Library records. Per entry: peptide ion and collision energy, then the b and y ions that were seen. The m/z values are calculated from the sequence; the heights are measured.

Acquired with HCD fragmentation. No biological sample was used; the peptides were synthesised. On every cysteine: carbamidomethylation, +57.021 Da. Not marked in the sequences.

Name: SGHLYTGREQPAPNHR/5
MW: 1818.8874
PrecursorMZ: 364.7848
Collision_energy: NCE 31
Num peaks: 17
156.593 3 y2++
175.119 30 y1
231.126 5 y6+++
262.140 16 y4++
282.120 26 b3
312.178 15 y2
395.204 7 b4
426.221 18 y3
501.244 1 b9++
523.274 100 y4
558.267 2 b5
565.273 8 b10++
581.297 3 y10++
594.311 7 y5
631.821 5 y11++
691.363 5 y6
713.353 1 y12++

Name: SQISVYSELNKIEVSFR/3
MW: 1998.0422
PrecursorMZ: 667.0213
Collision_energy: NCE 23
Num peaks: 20
216.098 72 b2
329.182 18 b3
409.219 2 y3
416.214 4 b4
496.780 1 y8++
508.288 3 y4
515.282 2 b5
553.322 1 y9++
617.843 2 y10++
625.325 1 b11++
637.330 7 y5
661.359 28 y11++
678.346 1 b6
681.867 1 b12++
742.891 35 y12++
746.388 1 b13++
750.414 2 y6
792.425 16 y13++
835.941 100 y14++
892.483 99 y15++

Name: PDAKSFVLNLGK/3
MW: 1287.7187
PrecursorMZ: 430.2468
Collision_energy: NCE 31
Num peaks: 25
147.113 34 y1
204.134 73 y2
206.613 1 b4++
213.087 26 b2
250.129 5 b5++
272.676 2 y5++
284.124 18 b3
317.218 40 y3
323.663 14 b6++
373.198 8 b7++
412.219 18 b4
431.261 81 y4
486.761 6 b9++
499.251 7 b5
503.308 12 y9++
538.827 9 y10++
544.345 100 y5
596.340 26 y11++
643.414 35 y6
646.320 11 b6
745.388 14 b7
790.482 11 y7
858.472 5 b8
877.514 24 y8
972.515 2 b9

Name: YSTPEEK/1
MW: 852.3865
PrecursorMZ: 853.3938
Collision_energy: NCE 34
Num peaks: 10
147.113 2 y1
251.103 3 b2
276.155 28 y2
352.150 2 b3
405.198 5 y3
502.251 100 y4
578.246 2 b5
603.298 15 y5
690.330 4 y6
707.288 1 b6

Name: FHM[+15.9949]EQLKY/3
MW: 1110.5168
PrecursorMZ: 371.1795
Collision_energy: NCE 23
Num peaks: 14
182.081 62 y1
212.134 5 y3++
216.589 4 b3++
281.110 41 b4++
285.135 85 b2
310.176 68 y2
345.139 26 b5++
423.260 100 y3
432.170 34 b3
482.731 23 y7++
551.319 14 y4
561.213 46 b4
689.271 19 b5
802.355 14 b6

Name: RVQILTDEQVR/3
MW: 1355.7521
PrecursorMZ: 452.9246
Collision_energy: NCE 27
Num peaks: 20
175.119 7 y1
192.621 4 b3++
249.163 1 b4++
256.177 5 b2
274.187 5 y2
305.705 2 b5++
323.661 1 y5++
356.229 11 b6++
374.185 5 y6++
384.235 52 b3
402.246 14 y3
478.264 1 b8++
497.319 100 b4
531.289 29 y4
610.404 25 b5
646.315 36 y5
711.451 3 b6
747.363 85 y6
826.478 3 b7
860.447 7 y7

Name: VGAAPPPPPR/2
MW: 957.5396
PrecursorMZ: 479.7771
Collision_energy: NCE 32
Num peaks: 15
157.097 14 b2
175.119 1 y1
228.134 48 b3
272.172 2 y2
282.169 44 y5++
299.171 9 b4
330.695 100 y6++
369.224 6 y3
396.224 2 b5
466.277 36 y4
563.330 48 y5
660.383 85 y6
731.420 4 y7
802.457 2 y8
859.478 5 y9